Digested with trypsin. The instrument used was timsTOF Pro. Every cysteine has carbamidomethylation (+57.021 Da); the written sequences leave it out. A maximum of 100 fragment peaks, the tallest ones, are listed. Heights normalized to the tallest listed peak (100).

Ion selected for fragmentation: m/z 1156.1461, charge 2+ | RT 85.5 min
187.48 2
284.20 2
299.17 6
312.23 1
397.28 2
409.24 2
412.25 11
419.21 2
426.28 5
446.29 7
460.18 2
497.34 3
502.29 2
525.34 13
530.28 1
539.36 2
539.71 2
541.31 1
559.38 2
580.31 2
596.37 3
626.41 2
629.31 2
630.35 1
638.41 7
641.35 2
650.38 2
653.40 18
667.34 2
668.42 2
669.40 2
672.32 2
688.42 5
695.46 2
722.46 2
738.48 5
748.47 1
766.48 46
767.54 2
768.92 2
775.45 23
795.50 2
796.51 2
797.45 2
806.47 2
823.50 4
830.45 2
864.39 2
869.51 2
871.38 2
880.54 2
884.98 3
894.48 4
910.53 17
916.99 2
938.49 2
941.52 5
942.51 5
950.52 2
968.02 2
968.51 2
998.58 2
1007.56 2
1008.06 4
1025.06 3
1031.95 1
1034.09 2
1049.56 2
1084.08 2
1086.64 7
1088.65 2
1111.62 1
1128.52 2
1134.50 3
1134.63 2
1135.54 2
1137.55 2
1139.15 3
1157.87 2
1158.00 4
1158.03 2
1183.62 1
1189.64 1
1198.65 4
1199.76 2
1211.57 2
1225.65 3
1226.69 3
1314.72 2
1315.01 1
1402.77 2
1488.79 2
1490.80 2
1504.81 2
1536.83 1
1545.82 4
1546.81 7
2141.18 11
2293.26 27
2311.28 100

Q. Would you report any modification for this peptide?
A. Negative.

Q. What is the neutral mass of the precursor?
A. In daltons, 2310.278, from (m/z − 1.00728) × 2.

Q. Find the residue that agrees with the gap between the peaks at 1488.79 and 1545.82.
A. Here the gap is 57.03, a match for glycine (G) with its residue mass of 57.02.

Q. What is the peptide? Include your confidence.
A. AVQLLQLGSSNNPTISELSIVK (firm)

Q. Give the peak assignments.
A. b3 = 299.17, b4 = 412.25, y4 = 446.29, a5 = 497.34, b5 = 525.34, y5 = 559.38, int(PTISEL) = 641.35, b6 = 653.40, y6 = 688.42, a7 = 738.48, b7-H2O = 748.47, b7 = 766.48, y7 = 775.45, b8-NH3 = 806.47, b8 = 823.50, y17-H2O^2 = 884.98, b9 = 910.53, y18-H2O^2 = 941.52, y18^2 = 950.52, y10 = 1086.64, b12 = 1225.65, y12 = 1314.72, y14 = 1488.79, b15 = 1536.83, y15 = 1545.82, y15 iso1 = 1546.81, y20 = 2141.18, prec = 2311.28

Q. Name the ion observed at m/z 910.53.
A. m/z 910.53 is assigned as b9, that is, the first 9 residues (AVQLLQLGS), charge 1+.

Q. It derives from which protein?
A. Alpha-2-macroglobulin-like (A0A8C1LE88, Cyprinus carpio), residues 463 to 484; the same sequence is also encoded elsewhere (other genes: 12).

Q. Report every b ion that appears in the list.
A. b3, b4, b5, b6, b7, b8, b9, b12 and b15.

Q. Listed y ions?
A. y4, y5, y6, y7, y10, y12, y14, y15, y18 and y20.